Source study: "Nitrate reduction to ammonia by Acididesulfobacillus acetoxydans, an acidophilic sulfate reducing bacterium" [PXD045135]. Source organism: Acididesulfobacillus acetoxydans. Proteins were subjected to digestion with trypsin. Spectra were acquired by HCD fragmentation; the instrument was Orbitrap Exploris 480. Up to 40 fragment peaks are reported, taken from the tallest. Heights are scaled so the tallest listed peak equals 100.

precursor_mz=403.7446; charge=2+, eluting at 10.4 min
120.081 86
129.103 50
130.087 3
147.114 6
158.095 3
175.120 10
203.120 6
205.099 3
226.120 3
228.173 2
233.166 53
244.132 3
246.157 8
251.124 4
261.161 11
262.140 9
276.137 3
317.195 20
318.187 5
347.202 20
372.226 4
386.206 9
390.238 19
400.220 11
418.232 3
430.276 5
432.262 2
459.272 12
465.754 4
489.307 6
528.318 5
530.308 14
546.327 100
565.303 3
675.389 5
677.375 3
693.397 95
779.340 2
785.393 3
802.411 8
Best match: IFGVKDK (firm, 99%)
Modifications: none
Chemical formula: C38H63N9O10
Calculated mass: 805.4698 Da
Intensity explained: 80%
Precursor neutral mass: 805.475 Da
Residues whose order the peaks leave open: none
Peaks accounted for: 120.081 [F immonium], 129.103 [y1-H2O], 130.087 [y1-NH3], 147.114 [y1], 205.099 [internal FG], 228.173 [internal VK], 233.166 [a2], 244.132 [y2-H2O], 261.161 [b2], 262.140 [y2], 318.187 [b3], 347.202 [y6^2], 372.226 [y3-H2O], 390.238 [y3], 400.220 [internal GVKD], 432.262 [internal FGVK], 489.307 [y4], 528.318 [b5-NH3], 546.327 [y5], 675.389 [y6-H2O], 693.397 [y6]
Likely also present: FMKEENIAAR, charge 3, m/z 403.54; its peaks: 175.120 [y1], 246.157 [y2], 317.195 [y3], 430.276 [y4], 779.340 [b6], 802.411 [y7]